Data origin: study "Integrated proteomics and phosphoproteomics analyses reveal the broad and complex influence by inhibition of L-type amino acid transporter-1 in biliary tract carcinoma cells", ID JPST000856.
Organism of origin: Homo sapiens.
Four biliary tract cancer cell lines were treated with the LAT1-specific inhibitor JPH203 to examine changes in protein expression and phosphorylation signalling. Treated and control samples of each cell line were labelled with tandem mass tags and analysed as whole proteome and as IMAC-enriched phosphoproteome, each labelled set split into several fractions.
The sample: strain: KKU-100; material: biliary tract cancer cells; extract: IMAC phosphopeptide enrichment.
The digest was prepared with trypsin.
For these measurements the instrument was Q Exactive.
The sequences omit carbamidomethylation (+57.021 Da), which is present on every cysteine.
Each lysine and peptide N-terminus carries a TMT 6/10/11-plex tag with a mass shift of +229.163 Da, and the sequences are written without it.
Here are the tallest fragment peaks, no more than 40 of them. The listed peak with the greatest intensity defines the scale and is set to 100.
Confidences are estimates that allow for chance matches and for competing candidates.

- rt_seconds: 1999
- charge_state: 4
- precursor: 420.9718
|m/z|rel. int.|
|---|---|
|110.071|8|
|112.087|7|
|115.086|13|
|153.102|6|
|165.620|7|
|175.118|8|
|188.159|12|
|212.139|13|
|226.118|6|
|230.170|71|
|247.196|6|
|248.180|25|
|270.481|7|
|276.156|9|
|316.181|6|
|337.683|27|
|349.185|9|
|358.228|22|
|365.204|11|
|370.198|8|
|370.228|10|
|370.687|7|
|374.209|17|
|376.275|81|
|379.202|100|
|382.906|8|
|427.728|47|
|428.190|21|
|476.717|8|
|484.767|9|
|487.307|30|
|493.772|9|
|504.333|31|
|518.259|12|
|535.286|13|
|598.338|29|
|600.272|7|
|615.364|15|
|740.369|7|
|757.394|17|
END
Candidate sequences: {"QCRT(ph)PPQQK": 0.99}
Calculated mass: 1679.8584 Da
Error: -0.2 ppm
Matched intensity: 65%
Cleavages seen: 7 of 8
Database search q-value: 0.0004
Species: Homo sapiens
Measured neutral mass: 1679.858 Da
Order not fixed by the main ion series: P6-Q7
Assignments: {"y1": 376.275, "y2": 504.333, "b1": 358.228, "b2": 518.259, "b3(2+)": 337.683, "b4(2+)": 428.190, "b5(2+)": 476.717, "y2-NH3": 487.307, "y3-NH3": 615.364, "b4-H3PO4": 757.394, "b4-H3PO4(2+)": 379.202, "b5-H3PO4(2+)": 427.728, "int(PQ)": 226.118, "imm R-NH3": 112.087, "whole tag": 230.170}